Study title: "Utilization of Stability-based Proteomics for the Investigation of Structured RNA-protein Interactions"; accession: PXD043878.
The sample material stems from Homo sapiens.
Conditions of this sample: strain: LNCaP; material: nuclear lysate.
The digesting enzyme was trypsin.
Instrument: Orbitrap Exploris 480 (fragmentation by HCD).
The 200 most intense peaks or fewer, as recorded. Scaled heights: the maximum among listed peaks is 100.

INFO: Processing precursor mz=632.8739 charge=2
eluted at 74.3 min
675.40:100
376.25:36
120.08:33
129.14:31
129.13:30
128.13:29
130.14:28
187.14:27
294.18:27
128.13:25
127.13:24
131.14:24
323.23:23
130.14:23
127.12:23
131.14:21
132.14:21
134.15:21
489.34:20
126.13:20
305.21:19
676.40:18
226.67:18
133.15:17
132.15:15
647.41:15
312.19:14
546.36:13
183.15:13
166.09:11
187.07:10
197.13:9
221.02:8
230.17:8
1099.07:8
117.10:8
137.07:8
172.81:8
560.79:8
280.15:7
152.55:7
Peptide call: [TMTpro]-ALGEPITLF, probability 98%
Modifications: a TMTpro tag on the N-terminus
Molecular formula: C54[13C]7H98N10[15N]2O16
Calculated monoisotopic mass: 1263.7399 Da
Precursor mass error: -5.3 ppm
Intensity explained: 81%
Backbone bonds with an ion: 5 of 8
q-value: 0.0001
Species: Homo sapiens
Observed mass: 1263.733 Da
Peptide ends: one end was not made by the enzyme
Residues the ladder does not order: P5-L8
Labelled peaks:
120.08	immonium F
126.13	reporter ion
127.12	reporter ion
127.13	reporter ion
128.13	reporter ion
128.13	reporter ion
129.13	reporter ion
129.14	reporter ion
130.14	reporter ion
130.14	reporter ion
131.14	reporter ion
131.14	reporter ion
132.14	reporter ion
132.15	reporter ion
133.15	reporter ion
134.15	reporter ion
166.09	y1+
187.07	internal GE
294.18	internal PIT-H2O
305.21	whole tag
312.19	internal PIT
376.25	b1+
489.34	b2+
546.36	b3+
647.41	a4+
675.40	b4+
676.40	b4+ M+1